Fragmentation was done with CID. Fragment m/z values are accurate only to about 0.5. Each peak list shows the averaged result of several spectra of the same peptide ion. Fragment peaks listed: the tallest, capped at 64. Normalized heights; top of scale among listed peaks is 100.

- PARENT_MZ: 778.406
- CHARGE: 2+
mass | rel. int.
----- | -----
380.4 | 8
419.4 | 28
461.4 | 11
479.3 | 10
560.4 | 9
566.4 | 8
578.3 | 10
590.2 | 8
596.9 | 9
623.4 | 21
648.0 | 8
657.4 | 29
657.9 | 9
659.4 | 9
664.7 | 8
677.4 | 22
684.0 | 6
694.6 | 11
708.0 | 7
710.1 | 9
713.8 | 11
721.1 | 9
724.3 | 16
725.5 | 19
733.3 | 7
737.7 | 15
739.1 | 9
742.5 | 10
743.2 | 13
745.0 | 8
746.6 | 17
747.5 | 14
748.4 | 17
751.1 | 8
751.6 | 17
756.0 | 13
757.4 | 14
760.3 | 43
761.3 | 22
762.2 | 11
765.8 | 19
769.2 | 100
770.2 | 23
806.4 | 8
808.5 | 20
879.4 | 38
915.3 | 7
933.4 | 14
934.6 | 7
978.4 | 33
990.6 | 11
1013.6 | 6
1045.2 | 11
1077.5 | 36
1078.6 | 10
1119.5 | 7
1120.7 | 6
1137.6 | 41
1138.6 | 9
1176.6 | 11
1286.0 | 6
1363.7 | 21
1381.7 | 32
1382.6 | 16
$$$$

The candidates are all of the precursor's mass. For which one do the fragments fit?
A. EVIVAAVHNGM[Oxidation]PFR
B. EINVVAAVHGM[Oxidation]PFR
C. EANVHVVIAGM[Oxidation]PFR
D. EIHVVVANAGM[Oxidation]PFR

D, peptide EIHVVVANAGM[Oxidation]PFR. b and y ions matched to peaks: 10 for A, 10 for B, 9 for C and 20 for D.

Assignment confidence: 99%
Annotation: {"380.4": "b3+", "419.4": "y3+", "461.4": "b4-H2O+", "479.3": "b4+", "560.4": "b5-H2O+", "566.4": "y4+", "578.3": "b5+", "623.4": "y5+", "657.4": "y12++", "659.4": "b6-H2O+", "677.4": "b6+", "713.8": "y13++", "748.4": "b7+", "769.2": "prec-H2O++", "808.5": "y7+", "879.4": "y8+", "933.4": "b9+", "934.6": "b9+ 13C", "978.4": "y9+", "990.6": "b10+", "1077.5": "y10+", "1078.6": "y10+ 13C", "1119.5": "b11-H2O+", "1137.6": "b11+", "1138.6": "b11+ 13C", "1176.6": "y11+", "1363.7": "b13-H2O+", "1381.7": "b13+", "1382.6": "b13+ 13C"}